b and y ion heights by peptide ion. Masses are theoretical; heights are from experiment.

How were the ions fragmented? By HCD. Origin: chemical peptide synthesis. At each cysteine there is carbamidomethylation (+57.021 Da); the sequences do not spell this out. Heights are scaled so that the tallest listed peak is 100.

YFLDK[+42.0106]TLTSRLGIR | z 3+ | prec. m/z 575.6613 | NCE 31
175.119 3 y1
311.139 11 b2
401.748 2 y7++
458.290 2 y8++
508.814 6 y9++
593.867 23 y10++
651.380 44 y11++
707.922 100 y12++
781.457 28 y13++

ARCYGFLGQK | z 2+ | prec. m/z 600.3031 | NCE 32
147.113 76 y1
228.146 9 b2
275.171 14 y2
304.634 1 b5++
332.193 66 y3
378.168 11 b6++
388.176 6 b3
434.710 9 b7++
445.277 24 y4
463.221 6 b8++
486.734 1 y8++
527.250 1 b9++
551.240 9 b4
564.785 2 y9++
608.261 25 b5
649.367 12 y6
755.329 100 b6
812.430 4 y7
868.413 76 b7
925.435 97 b8
972.461 20 y8
1053.493 64 b9

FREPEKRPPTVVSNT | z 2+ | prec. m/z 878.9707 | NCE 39
120.066 4 y1
234.108 9 y2
304.177 100 b2
433.219 62 b3
472.259 7 b7++
619.836 9 b10++
659.315 53 b5
662.865 4 y12++
669.370 11 b11++
717.378 4 y7
718.904 9 b12++
762.420 9 b13++
787.410 18 b6
805.436 29 y14++
814.430 44 y8
819.442 16 b14++
943.511 20 b7
970.532 11 y9
1098.627 42 y10
1227.669 9 y11
1324.722 73 y12
1453.765 31 y13

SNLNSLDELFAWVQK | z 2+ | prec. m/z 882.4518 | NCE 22
147.113 21 y1
202.082 48 b2
275.171 48 y2
315.166 34 b3
374.240 100 y3
429.209 28 b4
516.241 24 b5
560.319 93 y4
629.325 28 b6
631.356 69 y5
725.372 7 y12++
744.352 14 b7
778.425 79 y6
781.914 38 y13++
891.509 38 y7
986.479 24 b9
1020.551 28 y8
1133.547 17 b10
1135.578 79 y9
1204.584 28 b11
1248.662 31 y10
1335.694 38 y11
1390.664 21 b12
1449.737 28 y12
1489.732 10 b13

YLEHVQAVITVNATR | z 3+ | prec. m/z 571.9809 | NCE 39
175.119 38 y1
276.167 6 y2
277.155 5 b2
347.204 13 y3
385.695 4 b6++
421.214 6 b7++
461.247 65 y4
543.256 24 b4
560.315 44 y5
642.325 28 b5
661.363 100 y6
770.383 27 b6
774.447 61 y7
841.420 52 b7
873.515 7 y8
940.489 25 b8
944.552 6 y9

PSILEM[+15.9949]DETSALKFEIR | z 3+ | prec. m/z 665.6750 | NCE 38
175.119 40 y1
185.092 100 b2
288.203 82 y2
298.176 43 b3
346.708 2 y5++
411.260 11 b4
417.246 22 y3
438.769 5 y7++
482.285 9 y8++
532.809 7 y9++
540.303 9 b5
564.314 76 y4
597.330 8 y10++
654.843 6 y11++
692.409 65 y5
728.361 7 y12++
792.882 7 y13++
802.365 9 b7
805.493 47 y6
849.424 3 y14++
876.530 36 y7
963.562 60 y8
1064.610 49 y9
1193.652 19 y10
1308.679 29 y11

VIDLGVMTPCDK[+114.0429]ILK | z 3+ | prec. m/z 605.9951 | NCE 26
147.113 12 y1
213.160 45 b2
260.197 9 y2
328.187 30 b3
373.281 2 y3
441.271 3 b4
494.268 57 y7++
498.292 7 b5
544.792 17 y8++
597.361 12 b6
610.312 11 y9++
615.419 5 y4
659.846 8 y10++
688.357 37 y11++
728.401 8 b7
744.899 17 y12++
778.894 3 b13++
802.413 89 y13++
829.449 3 b8
858.955 17 y14++
987.529 100 y7
1088.577 32 y8
1219.617 35 y9
1375.707 3 y11